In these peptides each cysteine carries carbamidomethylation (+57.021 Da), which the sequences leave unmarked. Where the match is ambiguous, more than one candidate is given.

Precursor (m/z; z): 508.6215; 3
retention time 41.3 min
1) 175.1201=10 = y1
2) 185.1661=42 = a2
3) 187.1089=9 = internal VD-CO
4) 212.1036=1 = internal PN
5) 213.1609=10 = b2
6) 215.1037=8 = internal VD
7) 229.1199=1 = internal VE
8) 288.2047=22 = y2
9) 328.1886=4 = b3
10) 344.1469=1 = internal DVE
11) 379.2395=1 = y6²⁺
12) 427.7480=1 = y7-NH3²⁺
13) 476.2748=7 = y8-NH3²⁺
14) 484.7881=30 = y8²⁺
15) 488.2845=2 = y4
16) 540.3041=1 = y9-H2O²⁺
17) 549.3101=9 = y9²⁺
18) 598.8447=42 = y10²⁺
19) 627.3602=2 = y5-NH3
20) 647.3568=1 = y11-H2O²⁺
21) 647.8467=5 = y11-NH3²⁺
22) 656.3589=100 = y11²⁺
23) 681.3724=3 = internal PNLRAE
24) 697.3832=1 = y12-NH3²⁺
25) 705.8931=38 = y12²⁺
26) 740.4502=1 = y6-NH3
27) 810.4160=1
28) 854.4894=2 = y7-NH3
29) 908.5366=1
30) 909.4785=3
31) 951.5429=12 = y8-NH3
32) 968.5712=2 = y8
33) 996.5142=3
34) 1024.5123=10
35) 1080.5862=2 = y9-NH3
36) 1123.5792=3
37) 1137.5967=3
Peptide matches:
1. IVDVEPNLRAELR (99%)
Mods: none
Theoretical neutral mass: 1522.8467 Da
Precursor mass error: -2.7 ppm
Explained intensity: 94%
Bonds covered: 9 of 12
Protein: Brain tumor protein-like (LOC113508404, A0A7E5X1Z5)
Residues: 214-226
Observed mass: 1522.843 Da
Order not fixed by the main ion series: P6-N7, L8-R9, A10-E11

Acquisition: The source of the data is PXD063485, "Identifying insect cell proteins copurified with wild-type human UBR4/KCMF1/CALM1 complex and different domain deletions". Organism: Trichoplusia ni. Sample details: strain: High Five cells; material: purified recombinant human UBR4/KCMF1/CALM1 complex with copurified insect proteins; extract: HisTrap affinity and size-exclusion purification. Digestion: trypsin. The mass spectrometer used was Orbitrap Exploris 480, with HCD as the fragmentation method.